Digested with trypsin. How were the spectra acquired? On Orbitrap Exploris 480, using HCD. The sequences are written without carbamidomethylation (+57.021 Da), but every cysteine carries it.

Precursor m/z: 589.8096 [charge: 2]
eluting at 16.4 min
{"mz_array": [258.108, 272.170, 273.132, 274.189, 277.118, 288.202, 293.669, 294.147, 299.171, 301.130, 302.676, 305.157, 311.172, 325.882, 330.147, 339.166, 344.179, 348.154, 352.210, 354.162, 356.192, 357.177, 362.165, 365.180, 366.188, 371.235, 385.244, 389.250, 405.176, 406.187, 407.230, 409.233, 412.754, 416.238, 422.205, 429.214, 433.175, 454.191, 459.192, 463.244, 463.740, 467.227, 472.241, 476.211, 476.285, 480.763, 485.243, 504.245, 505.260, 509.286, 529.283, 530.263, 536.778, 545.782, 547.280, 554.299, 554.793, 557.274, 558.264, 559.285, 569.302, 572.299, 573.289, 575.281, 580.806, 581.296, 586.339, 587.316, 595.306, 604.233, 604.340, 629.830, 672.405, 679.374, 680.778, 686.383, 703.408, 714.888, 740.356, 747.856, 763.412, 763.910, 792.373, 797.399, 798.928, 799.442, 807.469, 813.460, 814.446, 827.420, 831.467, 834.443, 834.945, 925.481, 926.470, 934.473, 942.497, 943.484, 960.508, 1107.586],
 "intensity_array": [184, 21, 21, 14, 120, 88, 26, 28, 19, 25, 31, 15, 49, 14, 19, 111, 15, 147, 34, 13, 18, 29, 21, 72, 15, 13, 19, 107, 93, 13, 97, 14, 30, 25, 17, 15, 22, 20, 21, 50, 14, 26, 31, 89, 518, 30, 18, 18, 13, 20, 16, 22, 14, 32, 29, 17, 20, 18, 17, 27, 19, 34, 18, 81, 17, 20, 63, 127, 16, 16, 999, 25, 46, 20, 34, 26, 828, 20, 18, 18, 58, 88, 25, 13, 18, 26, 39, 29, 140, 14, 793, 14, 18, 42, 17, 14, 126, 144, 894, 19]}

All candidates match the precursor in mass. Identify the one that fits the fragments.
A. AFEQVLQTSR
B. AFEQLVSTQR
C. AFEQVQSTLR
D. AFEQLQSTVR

C

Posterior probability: 99%
Matched peaks: 288.202: y2; 389.250: y3; 476.285: y4; 604.340: y5; 302.676: y5²⁺; 703.408: y6; 352.210: y6²⁺; 831.467: y7; 416.238: y7²⁺; 960.508: y8; 480.763: y8²⁺; 1107.586: y9; 348.154: b3; 476.211: b4; 575.281: b5; 371.235: y3-H2O; 587.316: y5-NH3; 293.669: y5-H2O²⁺; 686.383: y6-NH3; 813.460: y7-H2O; 814.446: y7-NH3; 407.230: y7-H2O²⁺; 942.497: y8-H2O; 943.484: y8-NH3; 472.241: y8-NH3²⁺; 545.782: y9-NH3²⁺; 330.147: b3-H2O; 557.274: b5-H2O; 580.806: p-H2O²⁺; 581.296: p-NH3²⁺; 258.108: EQ internal; 277.118: FE internal; 339.166: EQV-H2O internal; 356.192: QVQ internal; 357.177: EQV internal; 405.176: FEQ internal; 504.245: FEQV internal